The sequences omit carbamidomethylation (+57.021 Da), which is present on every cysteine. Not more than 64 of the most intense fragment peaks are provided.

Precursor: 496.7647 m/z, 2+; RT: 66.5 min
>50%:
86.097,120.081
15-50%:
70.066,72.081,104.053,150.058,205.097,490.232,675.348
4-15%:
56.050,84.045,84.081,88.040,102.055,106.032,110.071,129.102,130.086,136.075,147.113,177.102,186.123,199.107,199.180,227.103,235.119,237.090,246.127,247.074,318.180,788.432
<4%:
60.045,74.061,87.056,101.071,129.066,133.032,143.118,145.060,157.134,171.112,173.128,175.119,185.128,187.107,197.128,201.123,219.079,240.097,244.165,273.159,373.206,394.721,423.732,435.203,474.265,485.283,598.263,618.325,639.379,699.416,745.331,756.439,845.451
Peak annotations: 150.058 is y1, 237.090 is y2, 490.232 is y5, 618.325 is y6, 675.348 is y7, 788.432 is y8, 394.721 is y8^2+, 845.451 is y9, 205.097 is b2, 318.180 is b3, 699.416 is b7, 756.439 is b8, 219.079 is y2-H2O, 485.283 is b5-H2O, 177.102 is a2, 143.118 is internal GL-CO, 145.060 is internal GS, 171.112 is internal GL, 186.123 is internal GK, 197.128 is internal PV, 60.045 is imm(S), 70.066 is imm(P), 72.081 is imm(V), 84.081 is imm(K-NH3), 86.097 is imm(L/I), 104.053 is imm(M), 120.081 is imm(F)
Best hit: FGLGKPVGSM (high)
Modified residues: none | Formula: C45H73N11O12S | Intensity explained: 73% | Cleavages seen: 8 of 9 | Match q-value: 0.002 | Protein: Glycogen debranching enzyme (CNAG_04879, J9VS96) | Position in protein: 679-688 | Organism: Cryptococcus neoformans | Neutral mass: 991.515 Da | Specificity: one end was not made by the enzyme | Stretches of unproven order: P6-V7

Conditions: Sample organism: Cryptococcus neoformans VNI. Conditions of this sample: strain: clinical isolate 2807 (VNI); material: cytoplasmic protein extract of yeast cells; medium: minimal medium. The enzyme used for digestion was trypsin. Mass spectrometer: Q Exactive HF.